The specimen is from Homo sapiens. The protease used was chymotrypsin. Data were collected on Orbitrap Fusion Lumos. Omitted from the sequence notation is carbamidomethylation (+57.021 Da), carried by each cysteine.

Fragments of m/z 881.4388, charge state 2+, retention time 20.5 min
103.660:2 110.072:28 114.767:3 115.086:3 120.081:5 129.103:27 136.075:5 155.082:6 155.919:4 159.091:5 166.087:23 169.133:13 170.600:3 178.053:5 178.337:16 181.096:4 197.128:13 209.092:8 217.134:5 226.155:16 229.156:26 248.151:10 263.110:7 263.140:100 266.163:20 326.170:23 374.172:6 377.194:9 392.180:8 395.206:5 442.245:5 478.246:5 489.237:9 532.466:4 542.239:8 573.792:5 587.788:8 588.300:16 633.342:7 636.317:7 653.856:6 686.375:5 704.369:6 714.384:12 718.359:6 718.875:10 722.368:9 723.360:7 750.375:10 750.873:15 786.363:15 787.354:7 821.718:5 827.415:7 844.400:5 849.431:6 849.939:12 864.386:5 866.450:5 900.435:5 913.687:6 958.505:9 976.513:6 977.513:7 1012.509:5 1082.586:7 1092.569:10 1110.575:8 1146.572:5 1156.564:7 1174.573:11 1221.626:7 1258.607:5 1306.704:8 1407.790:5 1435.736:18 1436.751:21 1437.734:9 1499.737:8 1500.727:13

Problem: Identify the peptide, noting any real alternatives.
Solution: HKEM(ox)PFPKYPVEPF
Certainty: 99%
Could also be: none

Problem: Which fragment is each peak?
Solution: y1 at 166.087 | y2 at 263.140 | y3 at 392.180 | y5 at 588.300 | y8 at 976.513 | b2 at 266.163 | b3 at 395.206 | b4 at 542.239 | b6 at 786.363 | b9 at 1174.573 | b9 2+ at 587.788 | b10 2+ at 636.317 | b12 at 1499.737 | b12 2+ at 750.375 | y3-H2O at 374.172 | y8-H2O at 958.505 | b2-H2O at 248.151 | b3-H2O at 377.194 | b6-CH4SO at 722.368 | b9-CH4SO at 1110.575 | b9-H2O at 1156.564 | b11-CH4SO at 1306.704 | b12-CH4SO at 1435.736 | a9 at 1146.572 | internal PVE at 326.170 | internal YPVE at 489.237 | internal PFPKY at 633.342 | internal PKYPVE at 714.384 | H immonium at 110.072 | F immonium at 120.081 | Y immonium at 136.075 | b12 2+ 13C at 750.873 | y8 13C at 977.513 | b12-CH4SO 13C at 1436.751

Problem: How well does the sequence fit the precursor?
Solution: Calculated m/z 881.4371 implies an error of +1.9 ppm.

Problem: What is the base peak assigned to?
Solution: Identity of m/z 263.140: y2 - the last 2 residues (PF), charge 1+.